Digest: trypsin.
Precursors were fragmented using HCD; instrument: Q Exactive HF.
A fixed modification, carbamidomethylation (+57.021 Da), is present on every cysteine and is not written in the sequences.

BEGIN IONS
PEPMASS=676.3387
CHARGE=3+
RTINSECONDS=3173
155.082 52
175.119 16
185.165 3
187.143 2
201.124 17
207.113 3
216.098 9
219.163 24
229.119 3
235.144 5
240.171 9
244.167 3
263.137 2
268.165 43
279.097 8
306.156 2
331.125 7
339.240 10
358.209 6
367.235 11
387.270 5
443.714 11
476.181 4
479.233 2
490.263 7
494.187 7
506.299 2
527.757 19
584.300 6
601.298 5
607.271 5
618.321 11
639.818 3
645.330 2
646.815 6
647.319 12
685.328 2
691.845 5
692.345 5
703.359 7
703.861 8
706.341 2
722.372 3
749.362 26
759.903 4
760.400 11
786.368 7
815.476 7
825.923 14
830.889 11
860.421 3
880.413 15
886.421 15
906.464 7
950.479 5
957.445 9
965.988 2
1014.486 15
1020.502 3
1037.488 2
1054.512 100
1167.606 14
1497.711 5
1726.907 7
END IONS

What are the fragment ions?
155.082 b2, 175.119 y1, 201.124 SI internal, 216.098 SQ internal, 229.119 ID internal, 235.144 VY-CO internal, 240.171 a3, 263.137 VY internal, 268.165 b3, 279.097 YD internal, 306.156 PAH internal, 331.125 DSQ internal, 339.240 a4, 367.235 b4, 443.714 y7 2+, 479.233 y8 2+, 490.263 y4, 494.187 YDSQ internal, 527.757 y9 2+, 584.300 y10 2+, 601.298 y5-NH3, 618.321 y5, 645.330 b6, 691.845 y12 2+, 692.345 y12 2+ isotope, 749.362 y6, 830.889 y14 2+, 860.421 b8, 886.421 y7, 1037.488 y9-NH3, 1054.512 y9, 1497.711 y13

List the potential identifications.
1. PGIVYDSQLPAHMQSIDR	0.99

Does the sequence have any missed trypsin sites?
No.

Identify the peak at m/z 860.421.
You are looking at b8 at m/z 860.421, which corresponds to the first 8 residues (PGIVYDSQ), charge 1+.

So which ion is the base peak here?
m/z 1054.512 is assigned as y9, that is, the last 9 residues (PAHMQSIDR), charge 1+.

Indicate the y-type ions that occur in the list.
y1, y4, y5, y6, y7, y8, y9, y10, y12, y13 and y14.